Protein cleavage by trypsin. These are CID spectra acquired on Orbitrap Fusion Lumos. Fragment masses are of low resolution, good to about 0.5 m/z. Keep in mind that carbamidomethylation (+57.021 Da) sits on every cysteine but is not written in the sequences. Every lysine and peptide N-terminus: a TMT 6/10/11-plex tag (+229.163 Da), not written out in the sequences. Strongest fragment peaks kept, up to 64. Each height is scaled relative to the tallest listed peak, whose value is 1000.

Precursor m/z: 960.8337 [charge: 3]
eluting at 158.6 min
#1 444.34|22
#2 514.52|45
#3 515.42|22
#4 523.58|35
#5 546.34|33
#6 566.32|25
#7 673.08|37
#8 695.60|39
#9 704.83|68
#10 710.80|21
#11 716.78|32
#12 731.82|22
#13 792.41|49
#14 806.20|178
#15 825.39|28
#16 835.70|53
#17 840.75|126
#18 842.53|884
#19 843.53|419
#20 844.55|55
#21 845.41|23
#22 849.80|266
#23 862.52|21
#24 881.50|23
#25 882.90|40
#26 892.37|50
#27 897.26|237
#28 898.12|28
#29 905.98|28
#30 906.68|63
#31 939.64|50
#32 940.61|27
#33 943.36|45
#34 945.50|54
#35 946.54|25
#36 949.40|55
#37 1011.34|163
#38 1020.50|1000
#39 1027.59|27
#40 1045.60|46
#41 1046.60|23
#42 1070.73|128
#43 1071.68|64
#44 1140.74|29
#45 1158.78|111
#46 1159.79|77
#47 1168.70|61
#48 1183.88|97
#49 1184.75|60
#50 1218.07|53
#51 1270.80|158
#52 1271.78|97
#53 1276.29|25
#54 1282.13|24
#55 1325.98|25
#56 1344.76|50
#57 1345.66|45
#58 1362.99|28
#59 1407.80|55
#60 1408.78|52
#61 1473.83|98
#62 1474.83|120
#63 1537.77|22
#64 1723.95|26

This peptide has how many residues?
Its length is 25 residues.

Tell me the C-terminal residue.
Arginine, written R.

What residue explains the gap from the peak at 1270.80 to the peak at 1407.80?
That is a gap of 137.00, so it matches histidine (H) (residue mass 137.06).

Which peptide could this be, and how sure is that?
TLASNGANSIWEHSLLDPAQVQSGR, high

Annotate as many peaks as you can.
1020.50 = b17^2+, 842.53 = y8, 843.53 = y8 13C, 849.80 = b14^2+, 897.26 = b15-H2O^2+, 806.20 = b13^2+, 1011.34 = b17-H2O^2+, 1270.80 = y12, 1070.73 = y10, 840.75 = b14-H2O^2+, 1158.78 = b10, 1473.83 = b12, 1271.78 = y12 13C, 1183.88 = y22^2+ or y11, 1159.79 = b10 13C, 1071.68 = y10 13C, 1407.80 = y13, 1408.78 = y13 13C, 939.64 = y9-H2O, 1344.76 = b11, 1045.60 = b9, 1345.66 = b11 13C, 546.34 = y5, 905.98 = b15^2+, 1027.59 = b9-H2O, 1046.60 = b9 13C, 444.34 = b2